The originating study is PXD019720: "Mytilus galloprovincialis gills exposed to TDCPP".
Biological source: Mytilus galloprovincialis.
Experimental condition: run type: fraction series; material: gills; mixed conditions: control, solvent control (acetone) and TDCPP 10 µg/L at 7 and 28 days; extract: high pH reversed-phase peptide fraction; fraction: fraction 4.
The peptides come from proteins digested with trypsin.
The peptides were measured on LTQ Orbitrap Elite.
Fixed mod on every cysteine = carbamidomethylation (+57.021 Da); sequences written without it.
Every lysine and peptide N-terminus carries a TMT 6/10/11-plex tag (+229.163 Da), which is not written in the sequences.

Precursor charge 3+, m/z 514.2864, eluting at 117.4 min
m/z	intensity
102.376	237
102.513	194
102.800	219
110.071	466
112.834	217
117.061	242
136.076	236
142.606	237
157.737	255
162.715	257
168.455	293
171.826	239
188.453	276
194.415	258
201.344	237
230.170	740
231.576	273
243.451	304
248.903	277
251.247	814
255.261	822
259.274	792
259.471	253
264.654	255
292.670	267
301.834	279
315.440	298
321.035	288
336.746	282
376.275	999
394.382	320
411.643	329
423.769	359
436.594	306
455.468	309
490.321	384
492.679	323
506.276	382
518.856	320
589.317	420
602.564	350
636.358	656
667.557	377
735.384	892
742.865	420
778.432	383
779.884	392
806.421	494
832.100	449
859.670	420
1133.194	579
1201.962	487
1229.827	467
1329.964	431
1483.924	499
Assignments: cleaved tag (230.170) | y1 (376.275) | b2 (506.276) | b3-H2O (589.317) | y3 (636.358) | b4 (735.384) | a5 (778.432) | b5 (806.421)
Ranked matches:
1. EFTQAVEMK, probability 95%
Mods: only the fixed ones | Formula: C63[13C]8H115N13[15N]2O20S | Error: +0.1 ppm | Cleavages seen: 5 of 8 | Species: Mytilus galloprovincialis | Observed mass: 1539.837 Da | Stretches of unproven order: E1-F2, T3-Q4, E7-M8